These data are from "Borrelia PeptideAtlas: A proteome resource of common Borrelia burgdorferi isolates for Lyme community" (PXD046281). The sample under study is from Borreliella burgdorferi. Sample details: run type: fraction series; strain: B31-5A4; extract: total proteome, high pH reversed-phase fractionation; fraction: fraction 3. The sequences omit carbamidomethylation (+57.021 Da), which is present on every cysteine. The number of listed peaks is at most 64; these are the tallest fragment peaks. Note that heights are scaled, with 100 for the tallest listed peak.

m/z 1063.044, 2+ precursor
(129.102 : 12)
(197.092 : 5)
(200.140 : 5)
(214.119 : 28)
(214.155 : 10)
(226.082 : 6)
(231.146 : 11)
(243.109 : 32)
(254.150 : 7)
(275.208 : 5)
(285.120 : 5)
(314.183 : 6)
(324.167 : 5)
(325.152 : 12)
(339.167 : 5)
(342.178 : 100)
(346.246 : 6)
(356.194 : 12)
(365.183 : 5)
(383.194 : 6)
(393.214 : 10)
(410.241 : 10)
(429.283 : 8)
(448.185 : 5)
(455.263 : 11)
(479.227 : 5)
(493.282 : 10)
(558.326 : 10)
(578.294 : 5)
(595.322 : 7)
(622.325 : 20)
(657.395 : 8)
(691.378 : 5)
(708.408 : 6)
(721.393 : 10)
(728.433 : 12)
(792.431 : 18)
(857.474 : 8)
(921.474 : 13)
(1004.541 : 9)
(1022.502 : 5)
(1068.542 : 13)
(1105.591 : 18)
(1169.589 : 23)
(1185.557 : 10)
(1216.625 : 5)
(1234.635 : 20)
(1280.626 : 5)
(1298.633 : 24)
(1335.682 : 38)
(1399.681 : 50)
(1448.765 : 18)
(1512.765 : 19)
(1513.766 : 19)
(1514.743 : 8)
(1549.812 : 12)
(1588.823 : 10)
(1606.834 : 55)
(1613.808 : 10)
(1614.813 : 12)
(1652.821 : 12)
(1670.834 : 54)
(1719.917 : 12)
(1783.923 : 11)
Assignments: 275.208 (y2 +KK); 346.246 (y3 +A); 493.282 (y4 +M(+15.99)); 622.325 (y5 +E); 721.393 (y6 +V); 792.431 (y7 +A); 921.474 (y8 +E); 1068.542 (y9 +F); 1169.589 (y10 +T); 1298.633 (y11 +E); 1399.681 (y12 +T); 1512.765 (y13 +L); 1613.808 (y14 +T); 1670.834 (y15 +G); 1783.923 (y16 +I); 214.119 (b2 +VN); 342.178 (b3 +Q); 455.263 (b4 +I); 129.102 (y1-H2O); 429.283 (y4-CH4SO); 558.326 (y5-CH4SO); 657.395 (y6-CH4SO); 728.433 (y7-CH4SO); 857.474 (y8-CH4SO); 1004.541 (y9-CH4SO); 1105.591 (y10-CH4SO); 1234.635 (y11-CH4SO); 1280.626 (y11-H2O); 1335.682 (y12-CH4SO); 1448.765 (y13-CH4SO); 1549.812 (y14-CH4SO); 1606.834 (y15-CH4SO); 1652.821 (y15-H2O); 1719.917 (y16-CH4SO); 197.092 (b2-NH3); 324.167 (b3-H2O); 325.152 (b3-NH3); 595.322 (b6-H2O); 708.408 (b7-H2O); 1614.813 (b15-H2O); 314.183 (a3); 200.140 (int AK); 243.109 (int NQ); 356.194 (int NQI); 1513.766 (y13 iso1)
Peptide: VNQIGTLTETFEAVEM(+15.99)AKK
Confidence: very strong
Not ruled out: none
Modified residues: oxidation on M16; Formula: C92H153N23O32S; Share of listed intensity explained: 86%; Backbone bonds with an ion: 16 of 18; Observed mass: 2124.073 Da; Order not shown by the fragments: V1-N2